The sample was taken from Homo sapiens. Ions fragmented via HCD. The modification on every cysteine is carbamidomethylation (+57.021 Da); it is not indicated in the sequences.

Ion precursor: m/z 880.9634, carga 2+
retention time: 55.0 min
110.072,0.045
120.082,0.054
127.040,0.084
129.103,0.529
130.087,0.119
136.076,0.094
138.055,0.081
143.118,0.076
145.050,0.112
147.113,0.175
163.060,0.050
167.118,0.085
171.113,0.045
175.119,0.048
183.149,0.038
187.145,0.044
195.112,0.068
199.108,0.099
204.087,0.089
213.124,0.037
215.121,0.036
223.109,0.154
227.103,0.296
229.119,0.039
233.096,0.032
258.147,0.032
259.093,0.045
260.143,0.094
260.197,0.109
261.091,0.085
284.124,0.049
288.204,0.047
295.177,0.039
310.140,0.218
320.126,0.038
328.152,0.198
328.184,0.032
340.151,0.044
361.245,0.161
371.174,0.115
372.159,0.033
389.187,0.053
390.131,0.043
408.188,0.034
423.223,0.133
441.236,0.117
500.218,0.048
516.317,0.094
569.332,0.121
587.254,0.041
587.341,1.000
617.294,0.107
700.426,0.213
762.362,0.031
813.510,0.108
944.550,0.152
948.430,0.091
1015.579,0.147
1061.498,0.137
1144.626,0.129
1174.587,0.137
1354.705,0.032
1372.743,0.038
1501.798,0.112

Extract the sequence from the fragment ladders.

The precursor ion (m/z 880.9634, charge 2+) has a neutral mass of 1759.912 Da.

Here is the y series, read from the C-terminus and starting from water plus a proton (19.018):
y1 147.113: +128.095 = K
y2 260.197: +113.084 = L/I
y3 361.245: +101.048 = T
y5 587.341: +226.096 = perhaps E + P (order unknown)
y6 700.426: +113.085 = L/I
y7 813.510: +113.084 = L/I
y8 944.550: +131.040 = M
y9 1015.579: +71.029 = A
y10 1144.626: +129.047 = E
y12 1372.743: +228.117 = perhaps D + L/I, or E + V (order unknown)
y13 1501.798: +129.055 = E
What remains between the final y ion and the whole peptide (MH+)? 259.12 = perhaps K + M (order unknown)

b series, read from the N-terminus, starting from a proton (1.007):
b2 260.143: +259.136 = perhaps K + M (order unknown)
b3 389.187: +129.044 = E
b5 617.294: +228.107 = perhaps D + L/I, or E + V, or M + P (order unknown)
b? 1061.498: +444.204 = a gap that this step does not resolve
b? 1174.587: +113.089 = L/I

Combined: {259.136}E{228.107}EAMLL{226.096}TLK. These steps give only the mass of each gap. Each L may be isoleucine.

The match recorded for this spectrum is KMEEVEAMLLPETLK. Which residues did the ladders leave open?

259.136 Da is KM, whose residues add up to 259.135.
228.107 Da is EV, whose residues add up to 228.111.
226.096 Da is PE, whose residues add up to 226.095.
Calculated mass 1759.910 Da; observed 1759.912 Da.

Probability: 99%
Fragment annotation: y5 587.341; y1-H2O 129.103; int PE 227.103; int PET-H2O 310.140; y6 700.426; int PET 328.152; y1 147.113; y3 361.245; y8 944.550; y9 1015.579; b10 1174.587; b9 1061.498; y10 1144.626; y5-H2O 569.332; y1-NH3 130.087; int LPET 441.236; b3-H2O 371.174; y13 1501.798; y2 260.197; y7 813.510; b5 617.294; int PE-CO 199.108; b2 260.143; int ME 261.091; b3 389.187; b4-H2O 500.218; int EE 259.093; int MEE 390.131; int EV 229.119; y12 1372.743; b3-NH3 372.159; int ME-CO 233.096